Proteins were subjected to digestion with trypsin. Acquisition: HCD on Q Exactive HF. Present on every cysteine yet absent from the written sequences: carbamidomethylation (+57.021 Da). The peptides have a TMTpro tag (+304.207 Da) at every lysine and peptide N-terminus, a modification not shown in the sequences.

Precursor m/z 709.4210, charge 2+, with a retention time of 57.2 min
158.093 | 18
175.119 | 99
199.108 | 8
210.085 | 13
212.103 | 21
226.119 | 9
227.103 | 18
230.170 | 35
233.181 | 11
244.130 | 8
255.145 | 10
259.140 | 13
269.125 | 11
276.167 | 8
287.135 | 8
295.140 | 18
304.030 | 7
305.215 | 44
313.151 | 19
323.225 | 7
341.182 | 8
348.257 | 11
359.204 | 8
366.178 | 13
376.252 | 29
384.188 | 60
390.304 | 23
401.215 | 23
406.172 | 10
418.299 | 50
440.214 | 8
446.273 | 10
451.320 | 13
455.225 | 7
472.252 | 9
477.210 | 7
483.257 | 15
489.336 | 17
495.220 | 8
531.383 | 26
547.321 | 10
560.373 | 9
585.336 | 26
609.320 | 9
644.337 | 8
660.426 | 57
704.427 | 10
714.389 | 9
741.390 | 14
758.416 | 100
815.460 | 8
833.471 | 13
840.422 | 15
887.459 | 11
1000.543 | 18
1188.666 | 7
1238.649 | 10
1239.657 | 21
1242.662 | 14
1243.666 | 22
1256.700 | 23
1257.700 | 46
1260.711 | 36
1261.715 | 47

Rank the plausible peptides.
LIEPNTAVTR [0.99]

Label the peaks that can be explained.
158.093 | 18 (y1-NH3)
175.119 | 99 (y1)
199.108 | 8 (?)
210.085 | 13 (?)
212.103 | 21 (?)
226.119 | 9 (?)
227.103 | 18 (?)
230.170 | 35 (?)
233.181 | 11 (?)
244.130 | 8 (?)
255.145 | 10 (?)
259.140 | 13 (y2-NH3)
269.125 | 11 (int NTA-H2O)
276.167 | 8 (y2)
287.135 | 8 (int NTA)
295.140 | 18 (int PNT-H2O)
304.030 | 7 (?)
305.215 | 44 (tag ion)
313.151 | 19 (int PNT)
323.225 | 7 (?)
341.182 | 8 (?)
348.257 | 11 (?)
359.204 | 8 (?)
366.178 | 13 (?)
376.252 | 29 (?)
384.188 | 60 (int PNTA)
390.304 | 23 (a1)
401.215 | 23 (?)
406.172 | 10 (?)
418.299 | 50 (b1)
440.214 | 8 (?)
446.273 | 10 (y4)
451.320 | 13 (?)
455.225 | 7 (?)
472.252 | 9 (?)
477.210 | 7 (?)
483.257 | 15 (int PNTAV)
489.336 | 17 (?)
495.220 | 8 (?)
531.383 | 26 (b2)
547.321 | 10 (y5)
560.373 | 9 (?)
585.336 | 26 (?)
609.320 | 9 (?)
644.337 | 8 (y6-NH3)
660.426 | 57 (b3)
704.427 | 10 (?)
714.389 | 9 (?)
741.390 | 14 (y7-NH3)
758.416 | 100 (y7)
815.460 | 8 (?)
833.471 | 13 (?)
840.422 | 15 (?)
887.459 | 11 (y8)
1000.543 | 18 (y9)
1188.666 | 7 (?)
1238.649 | 10 (?)
1239.657 | 21 (?)
1242.662 | 14 (?)
1243.666 | 22 (?)
1256.700 | 23 (?)
1257.700 | 46 (?)
1260.711 | 36 (?)
1261.715 | 47 (?)

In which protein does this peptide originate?
4-hydroxy-2-oxoglutarate aldolase, mitochondrial (Hoga1, A6JHA2), residues 266 to 275.